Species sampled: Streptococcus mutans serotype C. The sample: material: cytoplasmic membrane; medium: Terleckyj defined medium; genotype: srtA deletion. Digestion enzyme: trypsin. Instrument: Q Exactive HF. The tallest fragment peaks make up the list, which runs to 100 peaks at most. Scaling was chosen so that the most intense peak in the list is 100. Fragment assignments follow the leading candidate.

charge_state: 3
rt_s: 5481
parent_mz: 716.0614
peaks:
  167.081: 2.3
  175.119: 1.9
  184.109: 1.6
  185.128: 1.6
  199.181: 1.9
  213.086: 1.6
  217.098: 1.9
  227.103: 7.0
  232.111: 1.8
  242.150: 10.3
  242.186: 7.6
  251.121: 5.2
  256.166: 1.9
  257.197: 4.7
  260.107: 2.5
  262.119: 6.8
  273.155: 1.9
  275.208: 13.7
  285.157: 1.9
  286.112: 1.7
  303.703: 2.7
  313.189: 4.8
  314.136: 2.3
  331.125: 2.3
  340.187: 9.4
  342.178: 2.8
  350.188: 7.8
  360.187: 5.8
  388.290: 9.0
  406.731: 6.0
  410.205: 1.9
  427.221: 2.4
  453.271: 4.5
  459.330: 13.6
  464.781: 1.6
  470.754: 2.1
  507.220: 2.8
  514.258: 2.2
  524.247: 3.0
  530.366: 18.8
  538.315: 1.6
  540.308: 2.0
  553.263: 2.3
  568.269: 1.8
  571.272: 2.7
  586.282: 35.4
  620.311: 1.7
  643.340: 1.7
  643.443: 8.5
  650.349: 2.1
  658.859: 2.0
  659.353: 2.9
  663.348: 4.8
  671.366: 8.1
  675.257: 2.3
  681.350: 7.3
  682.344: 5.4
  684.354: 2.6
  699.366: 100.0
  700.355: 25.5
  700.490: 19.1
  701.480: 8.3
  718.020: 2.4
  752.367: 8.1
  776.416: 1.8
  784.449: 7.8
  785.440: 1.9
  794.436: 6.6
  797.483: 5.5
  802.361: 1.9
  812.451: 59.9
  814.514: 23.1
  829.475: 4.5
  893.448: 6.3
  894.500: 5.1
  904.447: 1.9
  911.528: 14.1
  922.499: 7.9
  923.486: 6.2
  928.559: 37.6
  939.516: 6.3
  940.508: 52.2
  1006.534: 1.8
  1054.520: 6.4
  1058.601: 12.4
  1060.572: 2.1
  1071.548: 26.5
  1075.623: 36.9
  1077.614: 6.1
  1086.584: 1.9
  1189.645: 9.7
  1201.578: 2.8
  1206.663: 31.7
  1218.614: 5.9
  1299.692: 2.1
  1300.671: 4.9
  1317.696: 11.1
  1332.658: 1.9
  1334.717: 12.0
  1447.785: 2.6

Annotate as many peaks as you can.
275.208 y2, 388.290 y3, 459.330 y4, 530.366 y5, 643.443 y6, 814.514 y8, 928.559 y9, 464.781 y9²⁺, 1075.623 y10, 538.315 y10²⁺, 1206.663 y11, 1334.717 y12, 273.155 b3, 360.187 b4, 586.282 b6, 699.366 b7, 350.188 b7²⁺, 812.451 b8, 406.731 b8²⁺, 940.508 b9, 470.754 b9²⁺, 1071.548 b10, 1218.614 b11, 1332.658 b12, 752.367 b14²⁺, 257.197 y2-H2O, 797.483 y8-NH3, 911.528 y9-NH3, 1058.601 y10-NH3, 1189.645 y11-NH3, 1317.696 y12-NH3, 659.353 y12-NH3²⁺, 342.178 b4-H2O, 568.269 b6-H2O, 681.350 b7-H2O, 682.344 b7-NH3, 794.436 b8-H2O, 922.499 b9-H2O, 923.486 b9-NH3, 1054.520 b10-NH3, 1201.578 b11-NH3, 671.366 a7, 784.449 a8, 185.128 internal-LA, 227.103 internal-PE, 232.111 internal-QM-CO, 242.150 internal-IQ, 242.186 internal-LK, 256.166 internal-LAA, 260.107 internal-QM, 262.119 internal-FN, 285.157 internal-NGL, 286.112 internal-NNG, 313.189 internal-GLAA, 314.136 internal-SPE, 340.187 internal-PEL, 427.221 internal-SPEL, 453.271 internal-PELI

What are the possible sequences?
KGSSPELIQMFNNGLAALKK
Assignment confidence: 99%

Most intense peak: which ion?
The annotation at m/z 699.366 is b7, which stands for the first 7 residues (KGSSPEL), charge 1+.